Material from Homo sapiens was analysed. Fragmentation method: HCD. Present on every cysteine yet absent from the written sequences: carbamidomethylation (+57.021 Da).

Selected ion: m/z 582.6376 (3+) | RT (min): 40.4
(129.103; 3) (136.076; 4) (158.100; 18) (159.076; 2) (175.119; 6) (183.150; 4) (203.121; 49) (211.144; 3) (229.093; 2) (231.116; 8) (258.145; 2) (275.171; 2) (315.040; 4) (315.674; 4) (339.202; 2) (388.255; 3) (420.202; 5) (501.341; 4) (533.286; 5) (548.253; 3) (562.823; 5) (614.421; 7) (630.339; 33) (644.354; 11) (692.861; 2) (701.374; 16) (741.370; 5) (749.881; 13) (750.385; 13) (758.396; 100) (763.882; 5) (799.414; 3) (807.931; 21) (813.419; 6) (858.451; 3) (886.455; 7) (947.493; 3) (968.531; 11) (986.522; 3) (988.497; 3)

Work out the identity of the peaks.
136.076 [Y immonium]; 175.119 [y(1)]; 183.150 [int PL-CO]; 203.121 [a(2)]; 211.144 [int PL]; 229.093 [int NN]; 231.116 [b(2)]; 315.674 [y(5)(2+)]; 339.202 [int PLQ]; 420.202 [y(3)]; 533.286 [y(4)]; 562.823 [y(9)(2+)]; 630.339 [y(5)]; 644.354 [y(10)(2+)]; 692.861 [y(11)-NH3(2+)]; 701.374 [y(11)(2+)]; 741.370 [y(6)-NH3]; 749.881 [y(12)-NH3(2+)]; 750.385 [y(12)-NH3(2+) iso1]; 758.396 [y(6)]; 799.414 [y(13)-NH3(2+)]; 807.931 [y(13)(2+)]; 968.531 [y(8)]; 988.497 [b(8)]

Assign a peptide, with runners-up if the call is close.
MVNNYRPLQPLMNR
Conf.: firm, 99%

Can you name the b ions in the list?
b2 and b8.

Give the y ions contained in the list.
y1, y3, y4, y5, y6, y8, y9, y10, y11 and y13.